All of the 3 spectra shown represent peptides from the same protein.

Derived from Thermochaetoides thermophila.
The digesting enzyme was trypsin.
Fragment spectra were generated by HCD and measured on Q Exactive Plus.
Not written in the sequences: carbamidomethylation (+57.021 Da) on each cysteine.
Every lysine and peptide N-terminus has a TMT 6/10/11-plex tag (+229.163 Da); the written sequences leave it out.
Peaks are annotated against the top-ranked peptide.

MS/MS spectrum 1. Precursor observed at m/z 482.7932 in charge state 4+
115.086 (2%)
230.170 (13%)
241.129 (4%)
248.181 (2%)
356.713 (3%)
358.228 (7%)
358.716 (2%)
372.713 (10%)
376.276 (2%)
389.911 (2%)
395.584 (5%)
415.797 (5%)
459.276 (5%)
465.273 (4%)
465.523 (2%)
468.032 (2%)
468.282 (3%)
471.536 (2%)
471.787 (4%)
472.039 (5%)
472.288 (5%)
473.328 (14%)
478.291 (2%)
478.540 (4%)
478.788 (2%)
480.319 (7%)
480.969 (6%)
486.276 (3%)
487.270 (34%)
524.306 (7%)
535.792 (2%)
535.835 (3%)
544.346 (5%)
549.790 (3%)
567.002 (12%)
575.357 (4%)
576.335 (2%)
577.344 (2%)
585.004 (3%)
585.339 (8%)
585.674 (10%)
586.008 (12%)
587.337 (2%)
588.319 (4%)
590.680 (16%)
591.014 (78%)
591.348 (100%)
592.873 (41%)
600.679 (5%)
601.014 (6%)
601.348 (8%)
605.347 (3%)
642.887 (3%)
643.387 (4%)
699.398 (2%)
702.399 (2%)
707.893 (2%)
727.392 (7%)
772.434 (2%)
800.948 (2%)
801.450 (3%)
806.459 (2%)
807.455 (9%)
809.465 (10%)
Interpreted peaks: 376.276 -> y1 +K; 473.328 -> y2 +P; 415.797 -> y3^2 +K; 480.319 -> y4^2 +E; 544.346 -> y5^2 +Q; 592.873 -> y6^2 +P; 395.584 -> y6^3; 358.228 -> b1 +Q; 487.270 -> b2 +E; 588.319 -> b3 +T; 372.713 -> b4^2 +R; 549.790 -> b7^2 +PQE; 535.835 -> y5-17^2; 727.392 -> b4-17; 459.276 -> a2; 478.291 -> precursor-18^4; 478.540 -> precursor-17^4; 643.387 -> precursor^3; 230.170 -> whole tag; 478.788 -> precursor-17^4 iso1
Proposed peptides:
- QETRPQEKPK (prob. 99%)

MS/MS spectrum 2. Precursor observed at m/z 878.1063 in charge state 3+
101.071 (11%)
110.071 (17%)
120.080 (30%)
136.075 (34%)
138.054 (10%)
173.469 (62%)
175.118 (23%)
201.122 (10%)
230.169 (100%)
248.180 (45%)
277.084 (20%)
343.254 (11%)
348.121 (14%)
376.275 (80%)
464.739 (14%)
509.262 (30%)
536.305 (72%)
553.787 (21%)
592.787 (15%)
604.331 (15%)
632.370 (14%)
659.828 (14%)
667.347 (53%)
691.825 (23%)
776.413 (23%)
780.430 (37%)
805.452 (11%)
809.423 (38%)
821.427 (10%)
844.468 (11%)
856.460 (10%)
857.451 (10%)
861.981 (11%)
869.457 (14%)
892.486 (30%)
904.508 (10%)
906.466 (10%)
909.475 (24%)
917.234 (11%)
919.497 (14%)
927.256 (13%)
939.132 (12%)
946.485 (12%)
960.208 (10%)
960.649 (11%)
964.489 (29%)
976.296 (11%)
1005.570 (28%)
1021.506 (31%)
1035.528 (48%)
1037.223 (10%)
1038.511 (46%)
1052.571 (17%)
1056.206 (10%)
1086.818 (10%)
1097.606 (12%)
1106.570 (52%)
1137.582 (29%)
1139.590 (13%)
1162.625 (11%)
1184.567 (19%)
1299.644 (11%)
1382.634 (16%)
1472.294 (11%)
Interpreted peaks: 376.275 -> y1 +K; 536.305 -> y2 +C; 667.347 -> y3 +M; 780.430 -> y4 +L; 909.475 -> y5 +E; 1038.511 -> y6 +E; 1137.582 -> y7 +V; 776.413 -> b5; 964.489 -> b7 +TS; 1035.528 -> b8 +A; 1106.570 -> b9 +A; 1382.634 -> b11 +M[+15.9949]E; 946.485 -> b7-18; 348.121 -> int. AM[+15.9949]E; 120.080 -> imm F; 230.169 -> whole tag
Proposed peptides:
- GNLFDTSAAM[+15.9949]ELVEELMCK (prob. 99%)

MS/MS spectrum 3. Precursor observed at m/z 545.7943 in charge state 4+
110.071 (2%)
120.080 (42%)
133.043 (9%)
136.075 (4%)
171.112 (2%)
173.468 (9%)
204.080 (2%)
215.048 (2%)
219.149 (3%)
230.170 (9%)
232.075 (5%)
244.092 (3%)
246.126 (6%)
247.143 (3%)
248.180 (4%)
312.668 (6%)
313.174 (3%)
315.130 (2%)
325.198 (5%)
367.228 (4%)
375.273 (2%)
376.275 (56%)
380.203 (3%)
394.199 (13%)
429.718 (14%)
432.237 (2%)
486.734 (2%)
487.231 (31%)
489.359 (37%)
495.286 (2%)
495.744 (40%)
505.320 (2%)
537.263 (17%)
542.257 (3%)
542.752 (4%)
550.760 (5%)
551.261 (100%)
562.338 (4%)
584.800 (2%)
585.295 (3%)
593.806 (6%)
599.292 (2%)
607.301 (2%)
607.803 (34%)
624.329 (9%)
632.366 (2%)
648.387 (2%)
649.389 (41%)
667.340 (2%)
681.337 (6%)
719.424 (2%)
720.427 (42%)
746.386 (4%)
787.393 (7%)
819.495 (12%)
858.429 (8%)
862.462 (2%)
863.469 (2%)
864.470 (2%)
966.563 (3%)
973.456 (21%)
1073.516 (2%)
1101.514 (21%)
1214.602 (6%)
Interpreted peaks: 376.275 -> y1 +K; 489.359 -> y2 +I; 649.389 -> y3 +C; 325.198 -> y3^2; 720.427 -> y4 +A; 819.495 -> y5 +V; 966.563 -> y6 +F; 367.228 -> b1 +H; 495.286 -> b2 +Q; 624.329 -> b3 +E; 312.668 -> b3^2; 787.393 -> b4 +Y; 394.199 -> b4^2; 858.429 -> b5 +A; 429.718 -> b5^2; 973.456 -> b6 +D; 487.231 -> b6^2; 1101.514 -> b7 +Q; 551.261 -> b7^2; 1214.602 -> b8 +I; 607.803 -> b8^2; 681.337 -> b9^2 +F; 632.366 -> y3-17; 607.301 -> b3-17; 542.257 -> b7-18^2; 542.752 -> b7-17^2; 599.292 -> b8-17^2; 1073.516 -> a7; 171.112 -> int. VA; 204.080 -> int. AC-28; 219.149 -> int. FV-28; 232.075 -> int. AC; 244.092 -> int. DQ; 247.143 -> int. FV; 315.130 -> int. ADQ; 110.071 -> imm H; 120.080 -> imm F; 133.043 -> imm C(cam); 136.075 -> imm Y; 230.170 -> whole tag
Proposed peptides:
- HQEYADQIFVACIK (prob. 99%)

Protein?
RNB domain-containing protein (CTHT_0027950, G0S7F4, Chaetomium thermophilum).

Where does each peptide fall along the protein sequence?
QETRPQEKPK (611-620), HQEYADQIFVACIK (649-662), GNLFDTSAAMELVEELMCK (918-936).

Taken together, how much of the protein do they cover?
Sequence coverage: 43/1348 residues, 3%.